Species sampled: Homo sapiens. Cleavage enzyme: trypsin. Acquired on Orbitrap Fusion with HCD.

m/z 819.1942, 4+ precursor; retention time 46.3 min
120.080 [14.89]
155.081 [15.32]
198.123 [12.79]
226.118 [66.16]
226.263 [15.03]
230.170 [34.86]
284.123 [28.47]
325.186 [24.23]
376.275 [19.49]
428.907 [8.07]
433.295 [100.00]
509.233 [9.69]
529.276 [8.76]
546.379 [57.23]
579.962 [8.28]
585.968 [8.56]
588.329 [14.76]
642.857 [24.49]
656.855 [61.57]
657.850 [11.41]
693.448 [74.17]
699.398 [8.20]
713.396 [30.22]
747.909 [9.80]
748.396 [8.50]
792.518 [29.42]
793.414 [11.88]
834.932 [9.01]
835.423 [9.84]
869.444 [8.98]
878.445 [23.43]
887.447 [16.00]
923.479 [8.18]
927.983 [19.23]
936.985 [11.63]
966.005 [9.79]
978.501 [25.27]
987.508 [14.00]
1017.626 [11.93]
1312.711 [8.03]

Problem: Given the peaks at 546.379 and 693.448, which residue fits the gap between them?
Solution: Observed difference: 147.069. Matching residue: phenylalanine (F). Residue mass: 147.068.

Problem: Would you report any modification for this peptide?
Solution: Yes, as follows: a TMT 6/10/11-plex tag on the N-terminus, a TMT 6/10/11-plex tag on K2, carbamidomethylation on C6, carbamidomethylation on C9 and a TMT 6/10/11-plex tag on K23.

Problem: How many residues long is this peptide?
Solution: 23 residues long.

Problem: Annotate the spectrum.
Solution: 120.08 imm F; 155.08 int. PG; 198.12 int. PQ-CO; 226.12 int. PQ; 230.17 intact tag; 284.12 int. PGE; 325.19 int. PQV; 376.28 y1; 433.30 y2; 509.23 int. PGEPQ; 529.28 b9 3+; 546.38 y3; 588.33 b6 2+; 656.86 b7 2+; 693.45 y4; 713.40 b8 2+; 792.52 y5; 793.41 b9 2+; 834.93 b10-H2O 2+; 835.42 b10-NH3 2+; 878.45 b11-H2O 2+; 887.45 b11 2+; 927.98 b12-H2O 2+; 936.99 b12 2+; 978.50 b13-H2O 2+; 987.51 b13 2+; 1017.63 y7; 1312.71 b7

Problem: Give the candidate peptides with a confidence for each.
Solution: [TMT6plex]-EK[TMT6plex]IEGC[Carbamidomethyl]HIC[Carbamidomethyl]TSVTPGEPQVFLGK[TMT6plex], 0.99

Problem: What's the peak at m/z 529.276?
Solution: m/z 529.276 represents b9 3+, namely the first 9 residues (EKIEGCHIC), charge 3+.

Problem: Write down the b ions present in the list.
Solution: b6, b7, b8, b9, b11, b12 and b13.